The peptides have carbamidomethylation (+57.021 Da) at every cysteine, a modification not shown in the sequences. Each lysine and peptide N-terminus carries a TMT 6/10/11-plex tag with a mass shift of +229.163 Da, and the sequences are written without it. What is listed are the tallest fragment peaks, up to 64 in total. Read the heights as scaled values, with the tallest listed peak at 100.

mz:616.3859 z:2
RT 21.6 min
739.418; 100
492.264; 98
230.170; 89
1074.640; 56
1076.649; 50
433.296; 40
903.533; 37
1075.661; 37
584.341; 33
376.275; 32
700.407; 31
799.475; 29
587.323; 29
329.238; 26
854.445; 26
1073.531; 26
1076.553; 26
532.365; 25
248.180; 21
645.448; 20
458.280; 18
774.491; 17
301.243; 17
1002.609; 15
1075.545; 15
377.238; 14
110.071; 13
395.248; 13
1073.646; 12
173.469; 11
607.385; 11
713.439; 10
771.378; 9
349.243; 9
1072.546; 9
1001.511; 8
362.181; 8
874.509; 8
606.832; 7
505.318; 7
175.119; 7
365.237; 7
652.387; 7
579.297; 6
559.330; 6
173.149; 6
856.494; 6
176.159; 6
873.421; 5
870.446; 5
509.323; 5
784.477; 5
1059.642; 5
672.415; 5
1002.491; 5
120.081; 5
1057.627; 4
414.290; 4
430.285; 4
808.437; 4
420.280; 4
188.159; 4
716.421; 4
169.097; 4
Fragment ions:
mz,ion
376.28,y1 +K
433.30,y2 +G
532.37,y3 +V
645.45,y4 +L
774.49,y5 +E
903.53,y6 +E
329.24,b1 +V
458.28,b2 +E
587.32,b3 +E
700.41,b4 +L
799.48,b5 +V
856.49,b6 +G
301.24,a1
430.29,a2
559.33,a3
672.42,a4
607.39,p-H2O^2
230.17,intact tag
ID: VEELVGK - 99%
PTMs: only the fixed ones
Chemical formula: C50[13C]8H100N10[15N]2O16
Neutral mass: 1230.757 Da
Order not fixed by the main ion series: none

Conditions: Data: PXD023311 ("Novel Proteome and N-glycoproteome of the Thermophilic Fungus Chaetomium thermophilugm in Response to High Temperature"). Sampled organism(s): Thermochaetoides thermophila. The sample was digested using trypsin. Fragmentation: HCD; instrument: Q Exactive Plus.